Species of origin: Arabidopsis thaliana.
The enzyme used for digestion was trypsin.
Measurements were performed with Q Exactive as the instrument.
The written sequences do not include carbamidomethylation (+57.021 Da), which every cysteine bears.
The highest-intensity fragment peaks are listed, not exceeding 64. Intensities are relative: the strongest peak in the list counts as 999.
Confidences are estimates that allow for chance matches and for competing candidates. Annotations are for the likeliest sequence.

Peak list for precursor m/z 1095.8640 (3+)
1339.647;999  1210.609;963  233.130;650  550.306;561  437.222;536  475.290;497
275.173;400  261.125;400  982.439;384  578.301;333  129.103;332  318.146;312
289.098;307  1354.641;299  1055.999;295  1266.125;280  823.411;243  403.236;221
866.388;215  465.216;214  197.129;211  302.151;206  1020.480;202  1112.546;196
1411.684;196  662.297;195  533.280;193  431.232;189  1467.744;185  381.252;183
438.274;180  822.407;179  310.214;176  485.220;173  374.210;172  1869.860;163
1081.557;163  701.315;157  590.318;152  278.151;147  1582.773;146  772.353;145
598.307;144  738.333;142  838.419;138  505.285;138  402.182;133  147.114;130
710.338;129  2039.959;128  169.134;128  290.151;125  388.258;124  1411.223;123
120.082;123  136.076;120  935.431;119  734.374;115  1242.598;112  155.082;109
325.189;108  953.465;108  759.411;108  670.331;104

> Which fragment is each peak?
120.082 Imm-F | 129.103 y1-H2O | 136.076 Imm-Y | 147.114 y1 | 155.082 internal-GP | 169.134 internal-PV-CO | 197.129 internal-PV | 233.130 internal-PY-CO | 261.125 internal-PY | 275.173 y3 | 289.098 internal-CQ | 302.151 b3 | 310.214 internal-PVI | 318.146 internal-GPY | 325.189 internal-QPV | 374.210 internal-PYL | 381.252 internal-PVIA | 388.258 y4 | 402.182 internal-LCQ | 431.232 internal-GPYL | 437.222 a4 | 438.274 internal-QPVI | 465.216 b4 | 475.290 y5 | 485.220 internal-CQPV | 550.306 a5 | 578.301 b5 | 590.318 y6 | 662.297 internal-PYLCQ | 670.331 y12++ | 710.338 a6 | 734.374 y13++ | 738.333 b6 | 822.407 y8 | 866.388 b7 | 935.431 y17++ | 982.439 y9 | 1020.480 y19++ | 1055.999 y20++ | 1112.546 y21++ | 1210.609 y23++ | 1242.598 y11 | 1266.125 y24-NH3++ | 1339.647 y12 | 1354.641 y25++ | 1467.744 y13 | 1582.773 y14 | 1869.860 y17 | 2039.959 y19

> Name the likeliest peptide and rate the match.
FGPYLCQPVIAGLGDDDKPFICTMDSIGAK
Confidence in the match: secure, 99%
Competing matches: none